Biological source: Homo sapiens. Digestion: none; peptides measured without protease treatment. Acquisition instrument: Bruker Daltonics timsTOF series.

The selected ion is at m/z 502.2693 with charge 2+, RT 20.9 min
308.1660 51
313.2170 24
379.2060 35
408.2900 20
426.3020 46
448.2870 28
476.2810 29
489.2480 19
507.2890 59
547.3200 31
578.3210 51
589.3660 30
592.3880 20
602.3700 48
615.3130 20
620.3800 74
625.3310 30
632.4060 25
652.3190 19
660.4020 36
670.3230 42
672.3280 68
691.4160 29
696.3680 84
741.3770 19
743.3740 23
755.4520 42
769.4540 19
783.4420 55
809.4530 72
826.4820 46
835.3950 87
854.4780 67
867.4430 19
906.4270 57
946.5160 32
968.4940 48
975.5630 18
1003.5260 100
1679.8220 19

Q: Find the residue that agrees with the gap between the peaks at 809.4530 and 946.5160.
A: The gap comes to 137.0630. The residue that fits is histidine (H), residue mass 137.0589.

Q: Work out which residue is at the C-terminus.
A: Methionine, symbol M.

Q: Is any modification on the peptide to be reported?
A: No.

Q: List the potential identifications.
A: GHLAKIYAM
How sure: almost certain
Runners-up: n/a

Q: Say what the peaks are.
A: 625.3310 (y5); 696.3680 (y6); 809.4530 (y7); 946.5160 (y8); 308.1660 (b3); 379.2060 (b4); 507.2890 (b5); 620.3800 (b6); 783.4420 (b7); 854.4780 (b8); 602.3700 (b6-H2O); 592.3880 (a6); 755.4520 (a7); 826.4820 (a8); 1003.5260 (parent); 313.2170 (int(LAK)); 426.3020 (int(LAKI)); 476.2810 (int(AKIY))

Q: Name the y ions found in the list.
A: y5, y6, y7 and y8.

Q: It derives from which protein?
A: Guanine nucleotide-binding protein G(I)/G(S)/G(T) subunit beta-2 (GNB2, P62879), residues 53 to 61; number of other genes with the same peptide: 3.

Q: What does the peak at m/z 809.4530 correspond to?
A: m/z 809.4530: y7, the last 7 residues (LAKIYAM), charge 1+.